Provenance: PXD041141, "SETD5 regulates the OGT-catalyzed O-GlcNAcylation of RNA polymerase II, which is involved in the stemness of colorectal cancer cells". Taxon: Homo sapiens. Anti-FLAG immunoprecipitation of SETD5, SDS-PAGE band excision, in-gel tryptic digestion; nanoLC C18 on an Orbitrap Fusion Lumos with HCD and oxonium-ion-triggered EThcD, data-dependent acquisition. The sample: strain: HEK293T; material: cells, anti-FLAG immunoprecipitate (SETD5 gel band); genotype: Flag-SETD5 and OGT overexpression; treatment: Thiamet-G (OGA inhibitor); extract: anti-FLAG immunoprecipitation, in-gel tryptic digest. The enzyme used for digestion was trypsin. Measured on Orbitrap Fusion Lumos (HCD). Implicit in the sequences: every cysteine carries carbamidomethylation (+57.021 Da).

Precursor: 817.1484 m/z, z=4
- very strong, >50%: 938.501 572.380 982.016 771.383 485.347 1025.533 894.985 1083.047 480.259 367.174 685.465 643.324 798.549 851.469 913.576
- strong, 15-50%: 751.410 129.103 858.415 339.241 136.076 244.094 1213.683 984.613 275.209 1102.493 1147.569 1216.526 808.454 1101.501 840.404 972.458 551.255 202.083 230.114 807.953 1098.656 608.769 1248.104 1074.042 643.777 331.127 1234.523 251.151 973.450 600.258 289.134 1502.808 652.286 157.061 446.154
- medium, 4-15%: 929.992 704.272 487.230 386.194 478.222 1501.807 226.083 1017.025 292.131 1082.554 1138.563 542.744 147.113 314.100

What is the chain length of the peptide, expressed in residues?
It contains 29 residues.

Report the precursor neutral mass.
3264.564 Da, which is the difference m/z − 1.00728 multiplied by 4.

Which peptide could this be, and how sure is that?
TQHLYQSNEN(+0.98)SSSSSICKDNADLLSPLKK (secure, 98%)

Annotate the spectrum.
m/z 147.11: y(1)
m/z 275.21: y(2)
m/z 485.35: y(4)
m/z 572.38: y(5)
m/z 685.47: y(6)
m/z 798.55: y(7)
m/z 913.58: y(8)
m/z 984.61: y(9)
m/z 1098.66: y(10)
m/z 1213.68: y(11)
m/z 1501.81: y(13)
m/z 751.41: y(13)(2+)
m/z 807.95: y(14)(2+)
m/z 851.47: y(15)(2+)
m/z 894.99: y(16)(2+)
m/z 938.50: y(17)(2+)
m/z 982.02: y(18)(2+)
m/z 1025.53: y(19)(2+)
m/z 1083.05: y(20)(2+)
m/z 1147.57: y(21)(2+)
m/z 1248.10: y(23)(2+)
m/z 230.11: b(2)
m/z 367.17: b(3)
m/z 480.26: b(4)
m/z 643.32: b(5)
m/z 771.38: b(6)
m/z 386.19: b(6)(2+)
m/z 858.42: b(7)
m/z 972.46: b(8)
m/z 1101.50: b(9)
m/z 551.26: b(9)(2+)
m/z 1216.53: b(10)
m/z 608.77: b(10)(2+)
m/z 652.29: b(11)(2+)
m/z 1234.52: b(22)(2+)
m/z 129.10: y(1)-18
m/z 929.99: y(17)-17(2+)
m/z 1017.03: y(19)-17(2+)
m/z 1074.04: y(20)-18(2+)
m/z 1138.56: y(21)-18(2+)
m/z 840.40: b(7)-18
m/z 478.22: b(8)-17(2+)
m/z 542.74: b(9)-17(2+)
m/z 600.26: b(10)-17(2+)
m/z 643.78: b(11)-17(2+)
m/z 202.08: int(SN)
m/z 226.08: int(NE-18)
m/z 244.09: int(NE)
m/z 251.15: int(HL)
m/z 289.13: int(CK)
m/z 292.13: int(YQ)
m/z 331.13: int(SNE)
m/z 339.24: int(PLK)
m/z 446.15: int(SNEN(+0.98))
m/z 136.08: imm(Y)
m/z 808.45: y(14)(2+) 13C
m/z 1502.81: y(13) 13C